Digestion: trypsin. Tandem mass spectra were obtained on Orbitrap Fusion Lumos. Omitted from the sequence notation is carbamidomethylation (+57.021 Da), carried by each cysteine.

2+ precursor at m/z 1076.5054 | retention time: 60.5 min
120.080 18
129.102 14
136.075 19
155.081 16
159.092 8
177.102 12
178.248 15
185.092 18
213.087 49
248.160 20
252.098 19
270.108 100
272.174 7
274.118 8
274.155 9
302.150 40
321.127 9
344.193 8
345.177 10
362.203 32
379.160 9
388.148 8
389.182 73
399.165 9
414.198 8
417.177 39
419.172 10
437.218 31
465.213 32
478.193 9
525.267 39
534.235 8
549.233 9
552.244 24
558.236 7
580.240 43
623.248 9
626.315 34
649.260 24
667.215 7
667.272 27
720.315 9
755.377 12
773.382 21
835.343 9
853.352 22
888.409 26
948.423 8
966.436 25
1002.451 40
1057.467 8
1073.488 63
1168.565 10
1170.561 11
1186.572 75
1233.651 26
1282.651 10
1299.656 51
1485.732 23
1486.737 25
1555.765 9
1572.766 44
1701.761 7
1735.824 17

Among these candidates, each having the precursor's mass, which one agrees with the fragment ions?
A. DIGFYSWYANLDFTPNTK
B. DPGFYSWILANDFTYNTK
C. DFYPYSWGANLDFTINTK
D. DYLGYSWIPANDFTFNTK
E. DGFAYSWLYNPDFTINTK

Answer: B
Number of matched b and y ions: 3 for A, 20 for B, 2 for C, 2 for D and 3 for E.

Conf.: near certain
Matched peaks: y2 248.160, y3 362.203, y4 525.267, y5 626.315, y6 773.382, y7 888.409, y8 1002.451, y9 1073.488, y10 1186.572, y11 1299.656, y12 1485.732, y13 1572.766, y14 1735.824, b2 213.087, b3 270.108, b4 417.177, b5 580.240, b6 667.272, b7 853.352, b8 966.436, y1-H2O 129.102, y3-H2O 344.193, y3-NH3 345.177, y6-H2O 755.377, y10-H2O 1168.565, b3-H2O 252.098, b4-H2O 399.165, b6-H2O 649.260, b7-H2O 835.343, b8-H2O 948.423, a2 185.092, a4 389.182, a5 552.244, PG internal 155.081, SW internal 274.118, PGF internal 302.150, TYN internal 379.160, LAND internal 414.198, PGFY internal 465.213, NDFT internal 478.193, Imm-F 120.080, Imm-Y 136.075, Imm-W 159.092, y12 13C 1486.737